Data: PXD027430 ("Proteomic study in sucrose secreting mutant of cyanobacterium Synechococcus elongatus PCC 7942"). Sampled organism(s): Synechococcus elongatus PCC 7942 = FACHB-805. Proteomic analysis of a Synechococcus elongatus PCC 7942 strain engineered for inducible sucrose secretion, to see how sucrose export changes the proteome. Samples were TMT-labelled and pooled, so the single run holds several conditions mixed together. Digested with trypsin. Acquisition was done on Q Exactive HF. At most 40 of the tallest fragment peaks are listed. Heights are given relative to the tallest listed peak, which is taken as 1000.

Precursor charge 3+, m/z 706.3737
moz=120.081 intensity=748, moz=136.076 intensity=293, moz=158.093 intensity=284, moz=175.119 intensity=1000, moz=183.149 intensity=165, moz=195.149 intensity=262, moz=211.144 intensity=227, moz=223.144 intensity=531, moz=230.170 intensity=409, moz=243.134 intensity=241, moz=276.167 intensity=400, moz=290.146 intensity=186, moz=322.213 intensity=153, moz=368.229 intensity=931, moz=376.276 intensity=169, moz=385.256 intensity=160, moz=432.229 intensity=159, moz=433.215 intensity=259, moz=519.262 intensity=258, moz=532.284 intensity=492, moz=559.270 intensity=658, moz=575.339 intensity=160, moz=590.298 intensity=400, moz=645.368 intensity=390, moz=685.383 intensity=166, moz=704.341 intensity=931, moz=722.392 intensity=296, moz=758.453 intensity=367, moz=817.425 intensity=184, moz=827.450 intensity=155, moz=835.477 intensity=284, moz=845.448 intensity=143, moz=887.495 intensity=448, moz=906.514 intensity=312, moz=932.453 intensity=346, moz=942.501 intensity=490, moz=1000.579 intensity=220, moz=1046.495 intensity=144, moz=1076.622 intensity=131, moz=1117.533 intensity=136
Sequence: (tmt)-SDSANLDNALELLVNSGR
Confidence: 99%
PTMs: a TMT 6/10/11-plex tag on the N-terminus
Error: +1.4 ppm
Bonds covered: 14 of 17
Order taken from the database: S1-D2, N15-G17
Fragment ions: y(1)-NH3 158.093; y(1) 175.119; cleaved tag 230.170; int(LE) 243.134; b(2) 432.229; y(4) 433.215; b(3) 519.262; y(5) 532.284; b(4) 590.298; y(6) 645.368; b(5) 704.341; y(7) 758.453; b(6) 817.425; y(8) 887.495; b(7) 932.453; y(9) 1000.579; b(8) 1046.495; b(9) 1117.533